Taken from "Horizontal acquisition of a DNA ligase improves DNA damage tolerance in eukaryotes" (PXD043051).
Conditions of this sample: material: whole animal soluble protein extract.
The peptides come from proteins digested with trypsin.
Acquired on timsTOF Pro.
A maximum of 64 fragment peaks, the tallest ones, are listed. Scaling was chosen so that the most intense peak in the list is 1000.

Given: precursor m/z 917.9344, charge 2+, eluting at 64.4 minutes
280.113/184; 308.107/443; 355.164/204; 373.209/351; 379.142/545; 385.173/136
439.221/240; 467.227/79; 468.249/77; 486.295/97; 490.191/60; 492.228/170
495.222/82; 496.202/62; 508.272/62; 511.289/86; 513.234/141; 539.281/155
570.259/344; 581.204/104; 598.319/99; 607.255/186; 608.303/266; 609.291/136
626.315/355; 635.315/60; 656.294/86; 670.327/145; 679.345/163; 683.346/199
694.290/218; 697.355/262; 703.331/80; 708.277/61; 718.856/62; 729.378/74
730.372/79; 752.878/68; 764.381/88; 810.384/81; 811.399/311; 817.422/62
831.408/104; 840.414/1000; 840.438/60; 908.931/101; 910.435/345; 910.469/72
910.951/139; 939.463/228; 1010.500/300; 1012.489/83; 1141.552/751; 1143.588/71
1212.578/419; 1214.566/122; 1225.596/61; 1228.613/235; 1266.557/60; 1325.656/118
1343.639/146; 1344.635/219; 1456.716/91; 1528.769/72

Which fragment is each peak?
379.14 b3
308.11 b2
373.21 y3
1228.61 y11
1344.64 y12 M+1
694.29 b6
607.26 b5
280.11 a2
492.23 b4
1343.64 y12
908.93 precursor-H2O++
486.30 y4
1456.72 y13
764.38 y14++
656.29 int. PDSLEN
729.38 y6

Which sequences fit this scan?
C[Carbamidomethyl]FAIDSPDSLENIPEK - 0.99

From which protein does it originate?
Uncharacterized protein (EDS130_LOCUS1343, A0A813NAT9, Adineta ricciae), residues 122 to 137 (other genes whose proteins hold it: 14).

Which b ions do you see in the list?
b2, b3, b4, b5 and b6.